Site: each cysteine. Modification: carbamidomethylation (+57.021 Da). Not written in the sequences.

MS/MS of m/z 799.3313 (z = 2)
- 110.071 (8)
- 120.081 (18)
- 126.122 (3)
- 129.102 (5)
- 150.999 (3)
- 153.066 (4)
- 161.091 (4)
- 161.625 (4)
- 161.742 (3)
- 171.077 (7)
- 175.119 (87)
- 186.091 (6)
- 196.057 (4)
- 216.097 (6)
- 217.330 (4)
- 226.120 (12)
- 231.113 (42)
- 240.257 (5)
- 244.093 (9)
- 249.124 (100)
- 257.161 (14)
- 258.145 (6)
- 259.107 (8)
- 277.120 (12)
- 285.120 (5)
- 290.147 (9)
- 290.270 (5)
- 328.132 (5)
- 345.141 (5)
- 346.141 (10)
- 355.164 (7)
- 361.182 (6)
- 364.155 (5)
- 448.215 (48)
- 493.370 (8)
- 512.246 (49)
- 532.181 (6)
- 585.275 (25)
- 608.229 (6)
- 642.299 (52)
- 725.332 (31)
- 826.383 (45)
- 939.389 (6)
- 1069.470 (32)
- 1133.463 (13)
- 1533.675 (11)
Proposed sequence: EFSTNETM(ox)GHSADR - 0.99
Chemical formula: C63H96N20O27S | Mass error: +0.4 ppm | Explained intensity: 69% | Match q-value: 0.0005 | Source protein: Trifunctional enzyme subunit beta, mitochondrial (Hadhb, Q99JY0) | Protein positions: 217-230 | Protein's organism: Mus musculus | Observed mass: 1596.648 Da | Specificity: one end was not made by the enzyme | Residues the ladder does not order: E1-F2, N5-M8
Fragment assignments:
- 110.071 (8) (imm(H))
- 120.081 (18) (imm(F))
- 126.122 (3) (unassigned)
- 129.102 (5) (unassigned)
- 150.999 (3) (unassigned)
- 153.066 (4) (unassigned)
- 161.091 (4) (unassigned)
- 161.625 (4) (unassigned)
- 161.742 (3) (unassigned)
- 171.077 (7) (unassigned)
- 175.119 (87) (y1)
- 186.091 (6) (unassigned)
- 196.057 (4) (unassigned)
- 216.097 (6) (int TN)
- 217.330 (4) (unassigned)
- 226.120 (12) (unassigned)
- 231.113 (42) (unassigned)
- 240.257 (5) (unassigned)
- 244.093 (9) (int NE)
- 249.124 (100) (a2)
- 257.161 (14) (unassigned)
- 258.145 (6) (unassigned)
- 259.107 (8) (b2-H2O)
- 277.120 (12) (b2)
- 285.120 (5) (unassigned)
- 290.147 (9) (y2)
- 290.270 (5) (unassigned)
- 328.132 (5) (unassigned)
- 345.141 (5) (int TNE)
- 346.141 (10) (b3-H2O)
- 355.164 (7) (unassigned)
- 361.182 (6) (y3)
- 364.155 (5) (b3)
- 448.215 (48) (y4)
- 493.370 (8) (unassigned)
- 512.246 (49) (unassigned)
- 532.181 (6) (unassigned)
- 585.275 (25) (y5)
- 608.229 (6) (unassigned)
- 642.299 (52) (y6)
- 725.332 (31) (y7-CH4SO)
- 826.383 (45) (y8-CH4SO)
- 939.389 (6) (unassigned)
- 1069.470 (32) (y10-CH4SO)
- 1133.463 (13) (y10)
- 1533.675 (11) (unassigned)

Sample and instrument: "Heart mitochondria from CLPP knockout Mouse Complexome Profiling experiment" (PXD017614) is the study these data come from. Material from Mus musculus was analysed. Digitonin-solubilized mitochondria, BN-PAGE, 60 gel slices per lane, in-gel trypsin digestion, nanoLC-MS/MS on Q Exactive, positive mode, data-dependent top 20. Sample conditions: material: heart mitochondria; extract: digitonin, BN-PAGE gel slices. Proteolysis was carried out with trypsin. Note that the instrument was Q Exactive. Multiply charged fragments may be listed at their singly charged m/z, since the data were charge-deconvoluted.